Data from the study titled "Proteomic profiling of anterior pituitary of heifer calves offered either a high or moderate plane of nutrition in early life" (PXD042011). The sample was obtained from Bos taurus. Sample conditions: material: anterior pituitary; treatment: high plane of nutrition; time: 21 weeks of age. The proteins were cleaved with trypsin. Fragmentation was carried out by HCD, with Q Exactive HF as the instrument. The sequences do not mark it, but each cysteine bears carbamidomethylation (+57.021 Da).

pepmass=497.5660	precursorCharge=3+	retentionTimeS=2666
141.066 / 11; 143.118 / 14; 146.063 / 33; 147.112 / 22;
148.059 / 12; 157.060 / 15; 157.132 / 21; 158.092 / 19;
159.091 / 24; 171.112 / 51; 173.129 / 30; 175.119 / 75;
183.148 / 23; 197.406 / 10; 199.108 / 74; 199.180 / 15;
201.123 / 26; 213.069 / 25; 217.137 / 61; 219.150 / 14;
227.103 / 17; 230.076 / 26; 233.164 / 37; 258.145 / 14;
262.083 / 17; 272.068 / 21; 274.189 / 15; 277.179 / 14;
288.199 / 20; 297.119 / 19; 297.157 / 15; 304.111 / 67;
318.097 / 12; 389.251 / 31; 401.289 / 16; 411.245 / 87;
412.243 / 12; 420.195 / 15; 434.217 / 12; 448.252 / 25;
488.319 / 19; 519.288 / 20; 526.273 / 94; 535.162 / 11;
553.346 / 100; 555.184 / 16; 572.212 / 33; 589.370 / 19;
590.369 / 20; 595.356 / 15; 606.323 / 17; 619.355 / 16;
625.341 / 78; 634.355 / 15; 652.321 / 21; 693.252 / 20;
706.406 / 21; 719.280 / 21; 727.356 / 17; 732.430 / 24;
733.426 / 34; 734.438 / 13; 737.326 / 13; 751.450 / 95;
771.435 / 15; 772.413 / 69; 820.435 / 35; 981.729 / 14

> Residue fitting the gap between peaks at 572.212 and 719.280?
With a residue mass of 147.068, phenylalanine (F) matches the gap of 147.068.

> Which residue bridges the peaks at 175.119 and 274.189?
The spacing of 99.070 matches valine (V), whose residue mass is 99.068.

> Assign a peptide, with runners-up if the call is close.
{"CPENAFFVDHVR": "high"}

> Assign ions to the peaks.
* 526.273 = y4
* 411.245 = y3
* 625.341 = y5
* 175.119 = y1
* 772.413 = y6
* 572.212 = b5
* 719.280 = b6
* 158.092 = y1-17
* 555.184 = b5-17
* 274.189 = y2

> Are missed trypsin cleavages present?
None present.

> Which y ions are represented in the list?
y1, y2, y3, y4, y5 and y6.

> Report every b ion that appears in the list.
b5 and b6.

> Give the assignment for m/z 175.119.
Assignment for m/z 175.119: y1, i.e. the last residue (R), charge 1+.